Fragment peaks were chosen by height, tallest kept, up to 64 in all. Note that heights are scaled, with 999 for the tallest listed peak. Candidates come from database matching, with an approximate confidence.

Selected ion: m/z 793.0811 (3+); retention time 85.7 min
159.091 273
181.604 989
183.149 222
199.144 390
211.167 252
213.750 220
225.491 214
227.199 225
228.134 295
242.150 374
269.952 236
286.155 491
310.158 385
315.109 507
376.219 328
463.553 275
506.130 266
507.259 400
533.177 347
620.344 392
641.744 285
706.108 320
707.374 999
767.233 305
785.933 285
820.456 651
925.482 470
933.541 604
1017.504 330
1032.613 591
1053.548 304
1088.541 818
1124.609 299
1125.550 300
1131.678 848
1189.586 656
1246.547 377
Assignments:
imm(W)	159.091
b2	286.155
y3	376.219
y4	507.259
y5	620.344
y6	707.374
y7	820.456
y8	933.541
y9	1032.613
y10	1131.678
b11	1246.547
Peptide candidates: {"VWESVC(+57.02)SNNGIVVLLSLMQTK": 0.90}
Mass error: +1.4 ppm
Matched intensity: 38%
Cleavages seen: 9 of 20
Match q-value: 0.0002
Source protein: Protein mahjong (mahj, Q9W2F2)
Location: 789-809
Species: Drosophila melanogaster
Observed mass: 2376.221 Da

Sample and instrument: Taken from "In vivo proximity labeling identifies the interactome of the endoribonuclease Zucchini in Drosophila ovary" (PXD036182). The sample material stems from Drosophila melanogaster. Experimental condition: material: ovary; extract: streptavidin-enriched biotinylated peptides. Digestion of the proteins employed trypsin. Instrument: Orbitrap Eclipse; fragmentation: HCD.